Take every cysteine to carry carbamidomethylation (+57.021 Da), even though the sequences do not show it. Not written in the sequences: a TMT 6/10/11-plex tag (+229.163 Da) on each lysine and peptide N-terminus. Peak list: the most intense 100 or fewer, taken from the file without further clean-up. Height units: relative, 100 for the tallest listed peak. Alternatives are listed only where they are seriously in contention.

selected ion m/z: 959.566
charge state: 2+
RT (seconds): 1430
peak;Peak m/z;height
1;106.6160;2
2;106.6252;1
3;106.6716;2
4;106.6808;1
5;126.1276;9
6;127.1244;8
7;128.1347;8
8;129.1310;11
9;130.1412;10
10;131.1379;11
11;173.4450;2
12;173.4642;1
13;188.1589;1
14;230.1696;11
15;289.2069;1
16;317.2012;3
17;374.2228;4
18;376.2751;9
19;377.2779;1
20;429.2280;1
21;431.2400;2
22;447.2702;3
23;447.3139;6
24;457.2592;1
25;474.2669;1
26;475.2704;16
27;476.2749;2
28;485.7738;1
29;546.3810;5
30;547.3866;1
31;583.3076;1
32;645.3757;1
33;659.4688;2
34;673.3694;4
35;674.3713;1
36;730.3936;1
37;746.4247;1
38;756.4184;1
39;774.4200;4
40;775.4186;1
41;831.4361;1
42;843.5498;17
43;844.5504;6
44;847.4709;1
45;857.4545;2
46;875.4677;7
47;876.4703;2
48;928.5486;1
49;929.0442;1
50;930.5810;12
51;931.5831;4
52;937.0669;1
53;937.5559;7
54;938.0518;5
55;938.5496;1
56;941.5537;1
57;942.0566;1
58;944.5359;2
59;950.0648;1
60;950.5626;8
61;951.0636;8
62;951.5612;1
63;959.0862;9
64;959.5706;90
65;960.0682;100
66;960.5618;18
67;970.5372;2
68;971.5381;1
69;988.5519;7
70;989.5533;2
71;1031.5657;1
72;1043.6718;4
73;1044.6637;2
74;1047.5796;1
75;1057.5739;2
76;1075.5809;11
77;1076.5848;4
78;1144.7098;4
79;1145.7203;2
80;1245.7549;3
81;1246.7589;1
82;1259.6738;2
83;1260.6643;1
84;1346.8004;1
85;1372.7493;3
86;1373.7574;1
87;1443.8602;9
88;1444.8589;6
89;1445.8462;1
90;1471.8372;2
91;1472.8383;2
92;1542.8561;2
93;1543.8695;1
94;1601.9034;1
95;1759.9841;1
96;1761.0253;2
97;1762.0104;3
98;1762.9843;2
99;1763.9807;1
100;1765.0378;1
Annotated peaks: 376.2751 = y1 +K, 447.3139 = y2 +A, 546.3810 = y3 +V, 659.4688 = y4 +L, 843.5498 = y6 +PS, 930.5810 = y7 +S, 1043.6718 = y8 +L, 1144.7098 = y9 +T, 1245.7549 = y10 +T, 1346.8004 = y11 +T, 1443.8602 = y12 +P, 317.2012 = b1 +S, 374.2228 = b2 +G, 475.2704 = b3 +T, 673.3694 = b5 +PT, 774.4200 = b6 +T, 875.4677 = b7 +T, 988.5519 = b8 +L, 1075.5809 = b9 +S, 1259.6738 = b11 +PS, 1372.7493 = b12 +L, 1471.8372 = b13 +V, 1542.8561 = b14 +A, 457.2592 = b3-H2O, 857.4545 = b7-H2O, 970.5372 = b8-H2O, 1057.5739 = b9-H2O, 289.2069 = a1, 447.2702 = a3, 645.3757 = a5, 746.4247 = a6, 847.4709 = a7, 960.5618 = a8, 950.5626 = precursor-H2O++, 959.5706 = precursor++, 230.1696 = cleaved tag, 126.1276 = tag reporter, 127.1244 = tag reporter, 128.1347 = tag reporter, 129.1310 = tag reporter, 130.1412 = tag reporter, 131.1379 = tag reporter, 377.2779 = y1 isotope, 476.2749 = b3 isotope, 547.3866 = y3 isotope, 674.3713 = b5 isotope, 775.4186 = b6 isotope, 844.5504 = y6 isotope, 876.4703 = b7 isotope, 931.5831 = y7 isotope, 951.0636 = precursor-H2O++ isotope, 951.5612 = precursor-H2O++ 2nd isotope, 960.0682 = precursor++ isotope, 971.5381 = b8-H2O isotope, 989.5533 = b8 isotope, 1076.5848 = b9 isotope, 1145.7203 = y9 isotope, 1246.7589 = y10 isotope, 1373.7574 = b12 isotope, 1444.8589 = y12 isotope, 1472.8383 = b13 isotope, 1543.8695 = b14 isotope
Plausible peptides:
- SGTPTTTLSPSLVAK	99%
Elemental formula: C79[13C]8H150N18[15N]2O27; Monoisotopic mass: 1917.1188 Da; Intensity explained: 88%; Backbone bonds with an ion: 13 of 14; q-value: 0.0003; Precursor neutral mass: 1917.117 Da; Stretches of unproven order: P10-S11

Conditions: The biological source of the sample is Arabidopsis thaliana. Sample conditions: material: seedling. Proteins were cut into peptides with trypsin. Spectra were recorded on Q Exactive using HCD fragmentation.